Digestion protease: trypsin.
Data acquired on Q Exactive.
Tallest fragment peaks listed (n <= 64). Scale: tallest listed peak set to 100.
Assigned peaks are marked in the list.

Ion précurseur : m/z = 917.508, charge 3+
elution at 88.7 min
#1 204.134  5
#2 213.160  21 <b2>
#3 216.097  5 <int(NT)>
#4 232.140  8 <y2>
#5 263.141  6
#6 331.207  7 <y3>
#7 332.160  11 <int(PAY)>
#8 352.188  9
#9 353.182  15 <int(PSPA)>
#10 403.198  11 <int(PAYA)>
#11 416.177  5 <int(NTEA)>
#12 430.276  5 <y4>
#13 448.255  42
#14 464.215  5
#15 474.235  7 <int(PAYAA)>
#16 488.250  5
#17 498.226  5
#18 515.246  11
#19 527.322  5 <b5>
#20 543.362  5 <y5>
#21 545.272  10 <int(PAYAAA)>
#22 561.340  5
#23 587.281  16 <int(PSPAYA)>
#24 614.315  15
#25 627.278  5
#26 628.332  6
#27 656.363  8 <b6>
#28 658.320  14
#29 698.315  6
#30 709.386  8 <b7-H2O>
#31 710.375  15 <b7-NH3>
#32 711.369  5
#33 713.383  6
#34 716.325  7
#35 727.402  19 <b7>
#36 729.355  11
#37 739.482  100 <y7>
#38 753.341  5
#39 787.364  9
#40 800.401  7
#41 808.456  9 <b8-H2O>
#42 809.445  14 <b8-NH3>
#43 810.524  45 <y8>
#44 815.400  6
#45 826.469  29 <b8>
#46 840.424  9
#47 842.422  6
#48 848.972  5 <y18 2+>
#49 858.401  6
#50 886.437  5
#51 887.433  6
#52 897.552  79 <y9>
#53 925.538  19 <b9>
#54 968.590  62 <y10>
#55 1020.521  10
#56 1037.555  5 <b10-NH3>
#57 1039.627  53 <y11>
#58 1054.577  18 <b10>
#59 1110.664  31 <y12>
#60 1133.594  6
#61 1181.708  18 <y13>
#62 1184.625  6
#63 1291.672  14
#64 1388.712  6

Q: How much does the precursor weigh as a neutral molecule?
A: Using (m/z − 1.00728) × 3, the mass is 2749.502 Da.

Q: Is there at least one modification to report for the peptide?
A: None to report.

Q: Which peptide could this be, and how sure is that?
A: VIVNTEAVVEPSPAYAAAASAPVIVVGR, probability 0.99

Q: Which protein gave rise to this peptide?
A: WD domain G-beta repeat protein (MXAN_1658, Q1DBR3), residues 589 to 616.

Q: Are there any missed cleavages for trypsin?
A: No, none.